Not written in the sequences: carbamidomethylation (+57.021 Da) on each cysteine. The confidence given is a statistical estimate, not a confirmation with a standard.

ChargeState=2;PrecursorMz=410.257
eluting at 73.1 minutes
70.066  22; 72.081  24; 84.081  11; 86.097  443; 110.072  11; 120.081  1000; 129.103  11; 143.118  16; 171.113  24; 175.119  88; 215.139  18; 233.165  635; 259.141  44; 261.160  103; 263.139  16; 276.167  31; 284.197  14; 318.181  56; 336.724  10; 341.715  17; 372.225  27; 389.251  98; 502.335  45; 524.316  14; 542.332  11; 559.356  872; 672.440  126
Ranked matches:
  FLGLLTR, probability 99%
Mods: none
Matched intensity: 97%
Cleavages seen: 6 of 6
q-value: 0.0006
Order taken from the database: none
Peak annotations:
| m/z | ion |
|---|---|
| 120.081 | immonium F |
| 559.356 | y5 |
| 233.165 | a2 |
| 86.097 | immonium L/I |
| 672.440 | y6 |
| 261.160 | b2 |
| 389.251 | y3 |
| 175.119 | y1 |
| 318.181 | b3 |
| 502.335 | y4 |
| 259.141 | y2-NH3 |
| 276.167 | y2 |
| 372.225 | y3-NH3 |
| 171.113 | internal LG |
| 215.139 | internal LT |
| 143.118 | internal LG-CO |
| 284.197 | internal LGL |
| 542.332 | y5-NH3 |
| 336.724 | y6++ |

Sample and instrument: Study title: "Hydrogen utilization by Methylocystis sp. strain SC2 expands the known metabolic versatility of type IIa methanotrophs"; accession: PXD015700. The material is from Methylocystis hydrogenophila. The study tests whether the type IIa methanotroph Methylocystis sp. strain SC2 can use hydrogen together with methane to raise biomass and protein yield. Cultures were grown at different CH4/O2 ratios with or without added H2, and their proteomes were compared by label-free proteomics. Digestion was done with trypsin. Acquisition was done on Q Exactive.